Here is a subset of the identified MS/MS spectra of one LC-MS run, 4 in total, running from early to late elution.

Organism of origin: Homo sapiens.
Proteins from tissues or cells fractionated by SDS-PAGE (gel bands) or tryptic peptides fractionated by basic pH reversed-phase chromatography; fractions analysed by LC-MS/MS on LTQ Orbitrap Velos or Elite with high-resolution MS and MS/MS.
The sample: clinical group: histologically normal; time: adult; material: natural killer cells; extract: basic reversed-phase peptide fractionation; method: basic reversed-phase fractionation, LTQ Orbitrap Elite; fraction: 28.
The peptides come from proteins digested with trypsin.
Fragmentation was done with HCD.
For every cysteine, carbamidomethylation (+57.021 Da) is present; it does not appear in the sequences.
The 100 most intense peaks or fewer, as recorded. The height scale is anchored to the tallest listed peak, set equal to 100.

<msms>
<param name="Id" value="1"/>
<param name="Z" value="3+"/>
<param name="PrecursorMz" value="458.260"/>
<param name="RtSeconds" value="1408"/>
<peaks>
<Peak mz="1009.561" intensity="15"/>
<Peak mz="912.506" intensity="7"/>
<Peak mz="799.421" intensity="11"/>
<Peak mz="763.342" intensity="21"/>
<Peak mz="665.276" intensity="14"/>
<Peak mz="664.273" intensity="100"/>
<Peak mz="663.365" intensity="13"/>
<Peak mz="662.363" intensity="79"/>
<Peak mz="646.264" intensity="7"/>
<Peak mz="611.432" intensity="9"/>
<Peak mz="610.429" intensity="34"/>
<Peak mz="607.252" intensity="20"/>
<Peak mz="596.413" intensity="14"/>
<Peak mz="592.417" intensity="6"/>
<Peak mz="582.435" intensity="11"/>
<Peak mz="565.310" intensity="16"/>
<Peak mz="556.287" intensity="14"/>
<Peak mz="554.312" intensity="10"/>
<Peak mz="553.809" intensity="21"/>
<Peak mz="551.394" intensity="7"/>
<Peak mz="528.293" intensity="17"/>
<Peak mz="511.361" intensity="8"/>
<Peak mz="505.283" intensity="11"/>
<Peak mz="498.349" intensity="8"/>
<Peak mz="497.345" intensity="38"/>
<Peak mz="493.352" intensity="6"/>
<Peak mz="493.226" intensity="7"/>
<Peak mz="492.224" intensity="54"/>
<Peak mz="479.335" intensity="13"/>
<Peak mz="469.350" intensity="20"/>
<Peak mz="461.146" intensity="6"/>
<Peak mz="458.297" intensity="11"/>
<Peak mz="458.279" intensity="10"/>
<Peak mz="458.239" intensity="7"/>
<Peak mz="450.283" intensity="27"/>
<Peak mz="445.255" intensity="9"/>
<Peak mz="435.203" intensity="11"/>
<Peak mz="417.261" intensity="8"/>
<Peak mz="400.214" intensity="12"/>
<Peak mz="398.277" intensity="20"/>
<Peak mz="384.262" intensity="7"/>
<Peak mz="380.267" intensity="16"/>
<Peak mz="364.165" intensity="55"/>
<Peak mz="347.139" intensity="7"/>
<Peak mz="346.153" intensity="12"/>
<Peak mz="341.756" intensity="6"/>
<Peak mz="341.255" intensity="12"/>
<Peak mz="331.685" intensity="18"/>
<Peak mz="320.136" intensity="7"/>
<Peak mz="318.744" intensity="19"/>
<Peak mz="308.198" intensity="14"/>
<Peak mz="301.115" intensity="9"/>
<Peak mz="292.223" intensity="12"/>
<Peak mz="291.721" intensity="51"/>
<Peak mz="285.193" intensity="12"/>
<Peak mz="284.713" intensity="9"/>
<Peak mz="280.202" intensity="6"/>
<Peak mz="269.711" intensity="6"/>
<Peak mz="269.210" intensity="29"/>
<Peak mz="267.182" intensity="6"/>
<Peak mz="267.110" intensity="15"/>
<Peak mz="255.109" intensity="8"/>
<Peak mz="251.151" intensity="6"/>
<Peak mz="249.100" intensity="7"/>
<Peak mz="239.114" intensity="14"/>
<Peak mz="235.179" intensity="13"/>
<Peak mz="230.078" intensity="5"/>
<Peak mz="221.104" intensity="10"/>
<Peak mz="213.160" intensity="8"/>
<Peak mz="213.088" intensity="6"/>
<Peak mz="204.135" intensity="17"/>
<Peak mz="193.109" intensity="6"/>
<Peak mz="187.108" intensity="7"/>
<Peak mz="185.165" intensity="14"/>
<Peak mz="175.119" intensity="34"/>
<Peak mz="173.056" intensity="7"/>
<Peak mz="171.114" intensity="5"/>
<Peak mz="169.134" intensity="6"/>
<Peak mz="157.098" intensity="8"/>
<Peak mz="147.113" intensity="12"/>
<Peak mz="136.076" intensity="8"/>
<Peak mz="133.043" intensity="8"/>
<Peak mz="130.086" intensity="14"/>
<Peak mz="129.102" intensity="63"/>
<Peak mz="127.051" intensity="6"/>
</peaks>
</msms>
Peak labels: 147.11 y1, 204.14 y2, 364.17 y3, 435.20 y4, 492.22 y5, 607.25 y6, 664.27 y7, 763.34 y8, 171.11 b1, 511.36 b4, 610.43 b5, 129.10 y1-18, 130.09 y1-17, 187.11 y2-17, 346.15 y3-18, 347.14 y3-17, 646.26 y7-18, 493.35 b4-18, 592.42 b5-18, 582.44 a5, 230.08 internal GDG, 301.12 internal GDGA, 341.26 internal KLV, 133.04 immonium C(cam), 493.23 y5 M+1, 611.43 b5 M+1, 665.28 y7 M+1
Putative peptide: [Acetyl]-KKLVVVGDGACGK (near certain)

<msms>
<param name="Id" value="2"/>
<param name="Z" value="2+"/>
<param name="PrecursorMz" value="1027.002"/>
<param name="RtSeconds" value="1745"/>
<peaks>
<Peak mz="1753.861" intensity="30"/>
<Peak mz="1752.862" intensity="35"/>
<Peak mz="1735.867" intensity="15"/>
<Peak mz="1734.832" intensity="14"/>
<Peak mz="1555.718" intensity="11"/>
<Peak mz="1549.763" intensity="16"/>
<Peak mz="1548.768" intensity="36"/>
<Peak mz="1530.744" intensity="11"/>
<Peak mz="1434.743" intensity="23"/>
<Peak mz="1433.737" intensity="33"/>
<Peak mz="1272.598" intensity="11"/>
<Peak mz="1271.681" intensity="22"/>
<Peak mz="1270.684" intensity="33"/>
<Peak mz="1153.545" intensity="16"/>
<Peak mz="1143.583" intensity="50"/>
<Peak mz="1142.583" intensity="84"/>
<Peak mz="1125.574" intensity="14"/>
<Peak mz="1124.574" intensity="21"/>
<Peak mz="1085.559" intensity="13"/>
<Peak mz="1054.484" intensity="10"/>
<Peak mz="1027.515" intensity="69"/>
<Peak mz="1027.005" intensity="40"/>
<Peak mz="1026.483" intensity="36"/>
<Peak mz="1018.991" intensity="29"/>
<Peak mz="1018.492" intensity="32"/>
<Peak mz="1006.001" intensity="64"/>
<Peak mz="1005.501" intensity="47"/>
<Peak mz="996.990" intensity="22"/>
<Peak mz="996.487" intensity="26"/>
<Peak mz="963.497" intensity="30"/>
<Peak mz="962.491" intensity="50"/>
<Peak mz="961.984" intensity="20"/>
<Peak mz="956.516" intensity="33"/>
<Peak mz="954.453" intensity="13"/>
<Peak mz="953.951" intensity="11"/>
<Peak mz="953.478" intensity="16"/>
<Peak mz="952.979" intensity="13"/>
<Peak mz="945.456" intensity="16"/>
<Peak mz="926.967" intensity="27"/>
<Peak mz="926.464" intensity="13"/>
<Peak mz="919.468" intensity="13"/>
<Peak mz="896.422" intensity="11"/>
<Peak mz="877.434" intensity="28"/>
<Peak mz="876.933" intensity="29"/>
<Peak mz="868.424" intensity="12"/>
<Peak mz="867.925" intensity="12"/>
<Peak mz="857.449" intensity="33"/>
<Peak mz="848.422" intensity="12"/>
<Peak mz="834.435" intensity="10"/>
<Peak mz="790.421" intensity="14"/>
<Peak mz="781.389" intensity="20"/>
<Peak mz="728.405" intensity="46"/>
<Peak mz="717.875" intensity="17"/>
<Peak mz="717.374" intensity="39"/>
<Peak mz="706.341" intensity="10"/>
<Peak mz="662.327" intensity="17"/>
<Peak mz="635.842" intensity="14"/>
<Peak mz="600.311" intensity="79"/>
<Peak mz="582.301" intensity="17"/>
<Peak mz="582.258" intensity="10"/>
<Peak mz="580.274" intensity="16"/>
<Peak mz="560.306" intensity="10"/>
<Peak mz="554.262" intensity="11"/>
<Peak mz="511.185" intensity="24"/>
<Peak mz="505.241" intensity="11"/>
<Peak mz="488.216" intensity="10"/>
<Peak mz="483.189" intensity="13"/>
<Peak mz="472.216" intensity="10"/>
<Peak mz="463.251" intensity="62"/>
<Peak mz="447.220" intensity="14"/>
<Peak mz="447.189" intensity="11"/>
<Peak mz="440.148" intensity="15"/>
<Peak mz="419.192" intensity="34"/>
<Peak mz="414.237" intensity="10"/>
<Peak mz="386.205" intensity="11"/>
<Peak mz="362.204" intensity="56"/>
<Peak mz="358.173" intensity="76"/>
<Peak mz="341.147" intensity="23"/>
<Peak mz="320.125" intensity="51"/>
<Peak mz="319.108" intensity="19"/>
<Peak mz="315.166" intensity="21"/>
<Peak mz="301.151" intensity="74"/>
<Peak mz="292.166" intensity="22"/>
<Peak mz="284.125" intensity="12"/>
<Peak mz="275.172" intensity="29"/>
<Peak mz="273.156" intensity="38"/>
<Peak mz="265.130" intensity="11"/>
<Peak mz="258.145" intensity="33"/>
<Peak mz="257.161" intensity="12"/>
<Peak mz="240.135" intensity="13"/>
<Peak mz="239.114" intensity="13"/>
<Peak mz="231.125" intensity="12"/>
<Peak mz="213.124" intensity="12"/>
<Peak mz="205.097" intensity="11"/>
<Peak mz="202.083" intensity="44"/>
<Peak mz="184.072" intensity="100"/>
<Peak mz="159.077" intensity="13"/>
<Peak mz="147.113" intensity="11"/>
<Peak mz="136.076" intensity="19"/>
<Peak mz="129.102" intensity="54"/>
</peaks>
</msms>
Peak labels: 147.11 y1, 275.17 y2, 362.20 y3, 463.25 y4, 600.31 y5, 728.41 y6, 857.45 y7, 956.52 y8, 1085.56 y9, 1142.58 y10, 1270.68 y11, 635.84 y11^2, 1433.74 y12, 717.37 y12^2, 1548.77 y13, 848.42 y14^2, 1752.86 y15, 876.93 y15^2, 926.46 y16^2, 961.98 y17^2, 202.08 b2, 301.15 b3, 358.17 b4, 505.24 b5, 953.95 b17^2, 129.10 y1-18, 257.16 y2-18, 258.15 y2-17, 582.30 y5-18, 1124.57 y10-18, 1530.74 y13-18, 867.93 y15-18^2, 952.98 y17-18^2, 184.07 b2-18, 273.16 a3, 1018.49 precursor-17^2, 1027.01 precursor^2, 205.10 internal GF, 239.11 internal HT, 292.17 internal YK, 315.17 internal KGE, 320.13 internal GFD, 414.24 internal KGEV, 419.19 internal VGFD, 483.19 internal GFDY, 554.26 internal FDYK, 136.08 immonium Y, 717.88 y12^2 M+1, 868.42 y15-18^2 M+1, 877.43 y15^2 M+1, 926.97 y16^2 M+1, 953.48 y17-18^2 M+1, 954.45 b17^2 M+1, 1018.99 precursor-17^2 M+1, 1027.52 precursor^2 M+1, 1125.57 y10-18 M+1, 1143.58 y10 M+1, 1271.68 y11 M+1, 1434.74 y12 M+1, 1549.76 y13 M+1, 1753.86 y15 M+1
Putative peptide: [Carbamyl]-SAVGFDYKGEVEKHTSQK (near certain)

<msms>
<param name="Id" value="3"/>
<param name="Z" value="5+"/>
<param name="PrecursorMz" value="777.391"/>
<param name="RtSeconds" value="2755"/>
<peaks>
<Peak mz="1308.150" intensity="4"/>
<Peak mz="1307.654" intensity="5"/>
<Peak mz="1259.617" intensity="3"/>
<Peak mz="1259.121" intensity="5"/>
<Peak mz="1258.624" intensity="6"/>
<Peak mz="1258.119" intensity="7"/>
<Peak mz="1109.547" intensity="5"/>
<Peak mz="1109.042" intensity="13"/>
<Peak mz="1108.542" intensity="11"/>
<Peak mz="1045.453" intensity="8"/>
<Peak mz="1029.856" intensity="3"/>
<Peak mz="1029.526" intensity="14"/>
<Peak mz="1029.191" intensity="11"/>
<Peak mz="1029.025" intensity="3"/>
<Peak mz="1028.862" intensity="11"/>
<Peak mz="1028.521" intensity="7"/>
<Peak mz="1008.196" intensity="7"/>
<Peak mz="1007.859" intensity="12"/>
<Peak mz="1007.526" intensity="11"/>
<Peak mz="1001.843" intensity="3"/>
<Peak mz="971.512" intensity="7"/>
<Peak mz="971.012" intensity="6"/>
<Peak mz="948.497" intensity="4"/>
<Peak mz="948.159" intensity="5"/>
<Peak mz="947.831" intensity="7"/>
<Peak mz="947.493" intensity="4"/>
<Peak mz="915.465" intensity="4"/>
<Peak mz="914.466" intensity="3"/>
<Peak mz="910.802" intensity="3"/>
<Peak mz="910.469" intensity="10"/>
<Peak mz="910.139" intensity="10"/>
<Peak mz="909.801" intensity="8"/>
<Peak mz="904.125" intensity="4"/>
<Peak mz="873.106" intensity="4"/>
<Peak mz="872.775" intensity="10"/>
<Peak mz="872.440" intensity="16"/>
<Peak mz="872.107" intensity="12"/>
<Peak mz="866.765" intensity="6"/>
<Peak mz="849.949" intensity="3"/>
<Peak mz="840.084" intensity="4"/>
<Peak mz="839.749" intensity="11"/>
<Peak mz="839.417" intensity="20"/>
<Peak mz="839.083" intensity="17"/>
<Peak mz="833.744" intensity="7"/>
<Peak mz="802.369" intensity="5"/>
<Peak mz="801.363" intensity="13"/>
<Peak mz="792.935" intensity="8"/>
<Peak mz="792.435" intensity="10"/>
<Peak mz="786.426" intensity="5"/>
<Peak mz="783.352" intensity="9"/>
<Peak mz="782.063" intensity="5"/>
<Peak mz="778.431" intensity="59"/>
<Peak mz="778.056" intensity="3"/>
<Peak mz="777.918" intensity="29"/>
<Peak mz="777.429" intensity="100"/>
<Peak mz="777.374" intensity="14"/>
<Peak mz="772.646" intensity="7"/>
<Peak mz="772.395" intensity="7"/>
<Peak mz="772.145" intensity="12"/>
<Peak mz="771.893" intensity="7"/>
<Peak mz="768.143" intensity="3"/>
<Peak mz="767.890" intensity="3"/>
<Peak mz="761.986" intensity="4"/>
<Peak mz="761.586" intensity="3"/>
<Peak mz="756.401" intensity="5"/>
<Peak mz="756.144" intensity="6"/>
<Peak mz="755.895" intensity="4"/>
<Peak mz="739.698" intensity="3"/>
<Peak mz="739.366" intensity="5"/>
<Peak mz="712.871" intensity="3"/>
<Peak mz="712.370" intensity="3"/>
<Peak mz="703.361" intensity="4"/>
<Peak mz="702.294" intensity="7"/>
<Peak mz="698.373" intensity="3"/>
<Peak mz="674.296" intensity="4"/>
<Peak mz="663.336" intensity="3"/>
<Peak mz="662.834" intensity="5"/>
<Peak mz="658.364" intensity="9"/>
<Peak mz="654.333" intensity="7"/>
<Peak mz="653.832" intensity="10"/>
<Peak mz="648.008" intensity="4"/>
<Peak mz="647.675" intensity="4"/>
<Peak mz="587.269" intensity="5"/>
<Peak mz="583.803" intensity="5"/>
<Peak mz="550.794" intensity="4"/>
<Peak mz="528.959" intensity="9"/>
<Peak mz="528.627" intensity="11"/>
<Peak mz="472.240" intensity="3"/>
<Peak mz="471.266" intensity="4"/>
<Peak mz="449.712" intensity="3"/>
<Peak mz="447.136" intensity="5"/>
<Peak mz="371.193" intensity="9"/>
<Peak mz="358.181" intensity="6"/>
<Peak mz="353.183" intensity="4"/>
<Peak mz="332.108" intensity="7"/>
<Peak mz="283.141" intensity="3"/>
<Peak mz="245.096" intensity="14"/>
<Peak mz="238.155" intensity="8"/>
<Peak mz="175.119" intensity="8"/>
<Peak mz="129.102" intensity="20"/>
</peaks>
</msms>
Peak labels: 175.12 y1, 658.36 y6, 786.43 y7, 915.47 y8, 550.79 y10^2, 792.44 y14^2, 528.63 y14^3, 849.95 y15^2, 971.01 y17^2, 647.68 y17^3, 1108.54 y19^2, 739.37 y19^3, 782.06 y20^3, 1258.12 y22^2, 839.08 y22^3, 1307.65 y23^2, 872.11 y23^3, 909.80 y24^3, 947.49 y25^3, 332.11 internal DTD, 447.14 internal DTDD, 528.96 y14^3 M+1, 648.01 y17^3 M+1, 739.70 y19^3 M+1, 792.94 y14^2 M+1, 839.42 y22^3 M+1, 839.75 y22^3 M+2, 840.08 y22^3 M+3, 872.44 y23^3 M+1, 872.78 y23^3 M+2, 873.11 y23^3 M+3, 910.14 y24^3 M+1, 910.47 y24^3 M+2, 910.80 y24^3 M+3, 947.83 y25^3 M+1, 948.16 y25^3 M+2, 948.50 y25^3 M+3, 971.51 y17^2 M+1, 1109.04 y19^2 M+1, 1109.55 y19^2 M+2, 1258.62 y22^2 M+1, 1259.12 y22^2 M+2, 1259.62 y22^2 M+3, 1308.15 y23^2 M+1
Putative peptide: [Acetyl]-VKDTDDVPMILVGNKCDLEDERVVGKEQGQNLAR (near certain)

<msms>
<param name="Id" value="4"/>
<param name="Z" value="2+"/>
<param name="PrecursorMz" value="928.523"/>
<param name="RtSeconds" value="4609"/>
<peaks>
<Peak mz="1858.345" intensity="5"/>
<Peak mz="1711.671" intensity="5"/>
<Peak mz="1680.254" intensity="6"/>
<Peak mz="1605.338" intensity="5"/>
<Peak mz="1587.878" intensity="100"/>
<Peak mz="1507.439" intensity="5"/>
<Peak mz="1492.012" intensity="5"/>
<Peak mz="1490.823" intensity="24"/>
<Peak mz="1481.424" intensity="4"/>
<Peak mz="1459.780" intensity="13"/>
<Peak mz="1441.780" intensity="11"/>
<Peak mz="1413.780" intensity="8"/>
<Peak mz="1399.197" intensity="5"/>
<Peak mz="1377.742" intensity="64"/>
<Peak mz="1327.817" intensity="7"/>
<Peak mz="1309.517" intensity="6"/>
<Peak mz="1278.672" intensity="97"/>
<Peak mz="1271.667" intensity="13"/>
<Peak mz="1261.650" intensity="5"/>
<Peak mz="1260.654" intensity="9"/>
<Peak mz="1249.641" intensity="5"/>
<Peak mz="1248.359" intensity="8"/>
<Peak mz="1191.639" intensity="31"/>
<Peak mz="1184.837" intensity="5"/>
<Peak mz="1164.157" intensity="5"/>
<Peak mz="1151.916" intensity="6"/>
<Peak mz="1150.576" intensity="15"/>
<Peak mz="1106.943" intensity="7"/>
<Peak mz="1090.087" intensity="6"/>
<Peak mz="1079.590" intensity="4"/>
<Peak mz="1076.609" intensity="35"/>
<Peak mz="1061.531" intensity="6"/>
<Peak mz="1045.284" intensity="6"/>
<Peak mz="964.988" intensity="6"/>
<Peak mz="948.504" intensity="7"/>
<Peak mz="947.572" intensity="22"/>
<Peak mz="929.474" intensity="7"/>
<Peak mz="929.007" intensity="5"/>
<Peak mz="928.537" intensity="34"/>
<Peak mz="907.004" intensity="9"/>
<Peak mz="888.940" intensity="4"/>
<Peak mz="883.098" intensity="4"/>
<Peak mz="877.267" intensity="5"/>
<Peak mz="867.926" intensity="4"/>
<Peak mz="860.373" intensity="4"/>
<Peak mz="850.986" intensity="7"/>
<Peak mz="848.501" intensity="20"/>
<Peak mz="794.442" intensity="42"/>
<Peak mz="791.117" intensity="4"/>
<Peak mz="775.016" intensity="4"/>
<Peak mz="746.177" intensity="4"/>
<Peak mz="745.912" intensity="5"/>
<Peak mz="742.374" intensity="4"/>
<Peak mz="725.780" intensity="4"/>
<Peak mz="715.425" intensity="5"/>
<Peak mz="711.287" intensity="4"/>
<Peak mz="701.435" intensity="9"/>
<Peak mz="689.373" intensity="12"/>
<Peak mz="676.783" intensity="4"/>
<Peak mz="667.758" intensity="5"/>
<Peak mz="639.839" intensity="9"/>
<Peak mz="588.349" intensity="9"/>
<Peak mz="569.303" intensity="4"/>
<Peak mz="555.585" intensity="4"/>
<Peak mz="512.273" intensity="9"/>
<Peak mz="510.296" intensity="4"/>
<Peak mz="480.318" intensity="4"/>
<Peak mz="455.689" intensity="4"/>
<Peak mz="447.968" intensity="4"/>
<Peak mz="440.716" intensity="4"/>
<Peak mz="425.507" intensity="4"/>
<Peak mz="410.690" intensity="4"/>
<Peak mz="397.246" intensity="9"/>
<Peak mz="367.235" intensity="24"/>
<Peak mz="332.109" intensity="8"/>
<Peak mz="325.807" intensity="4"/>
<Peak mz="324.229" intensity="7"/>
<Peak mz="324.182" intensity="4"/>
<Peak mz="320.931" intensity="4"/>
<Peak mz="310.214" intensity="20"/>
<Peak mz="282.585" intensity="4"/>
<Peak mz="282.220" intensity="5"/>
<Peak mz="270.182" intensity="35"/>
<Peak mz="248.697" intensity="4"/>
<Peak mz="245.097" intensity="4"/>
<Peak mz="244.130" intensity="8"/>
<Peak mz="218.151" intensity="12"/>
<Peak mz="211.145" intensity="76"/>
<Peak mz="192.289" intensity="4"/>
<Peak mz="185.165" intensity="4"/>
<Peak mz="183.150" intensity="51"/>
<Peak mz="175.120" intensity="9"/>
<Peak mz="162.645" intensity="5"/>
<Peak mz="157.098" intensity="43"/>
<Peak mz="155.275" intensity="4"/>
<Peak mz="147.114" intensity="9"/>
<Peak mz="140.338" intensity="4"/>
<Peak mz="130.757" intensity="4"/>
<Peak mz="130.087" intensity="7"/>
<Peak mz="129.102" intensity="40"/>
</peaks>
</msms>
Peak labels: 147.11 y1, 218.15 y2, 588.35 y5, 701.44 y6, 848.50 y7, 947.57 y8, 1076.61 y9, 1191.64 y10, 1278.67 y11, 639.84 y11^2, 1377.74 y12, 689.37 y12^2, 1490.82 y13, 745.91 y13^2, 1587.88 y14, 794.44 y14^2, 850.99 y15^2, 129.10 y1-18, 130.09 y1-17, 1260.65 y11-18, 928.54 precursor^2, 183.15 internal LP-28, 211.15 internal LP, 310.21 internal PLV, 324.23 internal LPL, 332.11 internal SDE, 397.25 internal PLVS, 512.27 internal PLVSD, 1261.65 y11-18 M+1
Putative peptide: [Acetyl]-LLPLVSDEVFIRDVAK (very likely)